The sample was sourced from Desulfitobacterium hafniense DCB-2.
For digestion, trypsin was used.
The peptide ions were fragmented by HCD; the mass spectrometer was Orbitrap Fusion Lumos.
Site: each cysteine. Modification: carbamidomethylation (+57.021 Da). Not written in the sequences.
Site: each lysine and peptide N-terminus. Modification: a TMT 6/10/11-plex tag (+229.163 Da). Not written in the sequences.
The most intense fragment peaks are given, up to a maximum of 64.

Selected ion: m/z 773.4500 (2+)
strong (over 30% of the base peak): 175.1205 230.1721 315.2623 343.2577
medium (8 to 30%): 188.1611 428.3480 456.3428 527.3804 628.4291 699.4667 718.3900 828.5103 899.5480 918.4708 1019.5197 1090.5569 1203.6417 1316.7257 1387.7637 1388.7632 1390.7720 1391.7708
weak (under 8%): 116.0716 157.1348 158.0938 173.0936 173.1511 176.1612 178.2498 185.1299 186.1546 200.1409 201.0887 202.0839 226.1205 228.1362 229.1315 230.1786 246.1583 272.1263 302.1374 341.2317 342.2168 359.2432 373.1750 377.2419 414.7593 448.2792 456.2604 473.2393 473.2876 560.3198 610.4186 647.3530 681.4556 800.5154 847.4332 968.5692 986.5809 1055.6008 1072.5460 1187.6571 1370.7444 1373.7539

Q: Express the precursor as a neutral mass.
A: 1544.885 Da, which is the difference m/z − 1.00728 multiplied by 2.

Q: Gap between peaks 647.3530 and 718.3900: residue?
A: Measured gap 71.0370 versus residue mass 71.0371: a match to alanine (A).

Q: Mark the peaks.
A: IA-CO internal = 157.1348, y1-NH3 = 158.0938, AT internal = 173.0936, y1 = 175.1205, IA internal = 185.1299, NL-CO internal = 200.1409, AE internal = 201.0887, SN internal = 202.0839, NL internal = 228.1362, y2-NH3 = 229.1315, intact tag = 230.1721, y2 = 246.1583, AEA internal = 272.1263, TAE internal = 302.1374, a1 = 315.2623, y3-H2O = 341.2317, y3-NH3 = 342.2168, b1 = 343.2577, y3 = 359.2432, ATAE internal = 373.1750, a2 = 428.3480, y4-NH3 = 456.2604, b2 = 456.3428, y4 = 473.2876, b3 = 527.3804, y5 = 560.3198, b4-H2O = 610.4186, b4 = 628.4291, y6 = 647.3530, b5-H2O = 681.4556, b5 = 699.4667, y7 = 718.3900, a6 = 800.5154, b6 = 828.5103, y8 = 847.4332, b7 = 899.5480, y9 = 918.4708, b8-H2O = 968.5692, b8 = 986.5809, y10 = 1019.5197, b9-H2O = 1055.6008, y11-H2O = 1072.5460, y11 = 1090.5569, b10 = 1187.6571, y12 = 1203.6417

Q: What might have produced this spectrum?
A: LIATAEASSNLAR - very strong, 99%

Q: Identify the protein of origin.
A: Glutamyl-tRNA(Gln) amidotransferase subunit A (gatA, B8FP46), residues 311 to 323.

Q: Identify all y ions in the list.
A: y1, y2, y3, y4, y5, y6, y7, y8, y9, y10, y11 and y12.

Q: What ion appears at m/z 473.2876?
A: The m/z 473.2876 peak is y4, meaning the last 4 residues (NLAR), charge 1+.

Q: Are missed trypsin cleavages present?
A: Count: 0.